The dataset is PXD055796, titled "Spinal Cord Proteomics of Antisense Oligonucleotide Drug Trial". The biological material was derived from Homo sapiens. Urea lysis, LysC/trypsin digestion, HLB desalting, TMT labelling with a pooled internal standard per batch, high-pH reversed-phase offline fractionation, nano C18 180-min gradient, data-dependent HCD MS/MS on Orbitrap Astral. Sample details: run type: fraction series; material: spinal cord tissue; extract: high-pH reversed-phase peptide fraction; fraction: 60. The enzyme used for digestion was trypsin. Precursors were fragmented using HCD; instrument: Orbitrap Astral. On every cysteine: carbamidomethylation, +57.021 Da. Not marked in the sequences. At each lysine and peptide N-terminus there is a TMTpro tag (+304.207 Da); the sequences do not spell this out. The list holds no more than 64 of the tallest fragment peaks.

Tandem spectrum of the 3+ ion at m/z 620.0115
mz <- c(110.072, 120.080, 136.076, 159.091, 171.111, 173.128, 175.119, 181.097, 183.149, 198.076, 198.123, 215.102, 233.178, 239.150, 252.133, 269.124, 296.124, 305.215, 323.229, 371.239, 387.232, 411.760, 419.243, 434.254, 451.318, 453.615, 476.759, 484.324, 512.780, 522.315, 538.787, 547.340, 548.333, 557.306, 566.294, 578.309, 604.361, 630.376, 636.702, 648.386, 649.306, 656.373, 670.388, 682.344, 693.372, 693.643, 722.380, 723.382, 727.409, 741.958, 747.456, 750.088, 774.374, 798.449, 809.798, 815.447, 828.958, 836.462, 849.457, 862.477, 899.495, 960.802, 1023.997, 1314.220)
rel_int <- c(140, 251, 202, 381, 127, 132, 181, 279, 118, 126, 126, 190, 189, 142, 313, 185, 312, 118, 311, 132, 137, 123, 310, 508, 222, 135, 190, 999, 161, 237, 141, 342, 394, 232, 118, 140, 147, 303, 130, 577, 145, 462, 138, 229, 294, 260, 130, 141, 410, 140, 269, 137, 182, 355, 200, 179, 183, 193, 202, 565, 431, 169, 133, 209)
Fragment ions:
m/z 305.215: whole tag
m/z 434.254: b1
m/z 484.324: y4
m/z 547.340: b2
m/z 630.376: b3-H2O
m/z 648.386: b3
m/z 656.373: y6
m/z 727.409: y7
m/z 747.456: b4
m/z 798.449: y8
m/z 815.447: b13²⁺
m/z 862.477: b5
m/z 899.495: y9
Match: ELTVDPTAAGDVRPI, confident, 99%
Modifications: only the fixed ones
Elemental formula: C75[13C]7H137N19[15N]2O27
Monoisotopic mass: 1857.0168 Da
Error: -2.2 ppm
Protein: Kinesin-like protein KIF2A (KIF2A, O00139)
Position in protein: 552-566
Neutral mass: 1857.013 Da
Order not fixed by the main ion series: G10-D11, V12-R13, P14-I15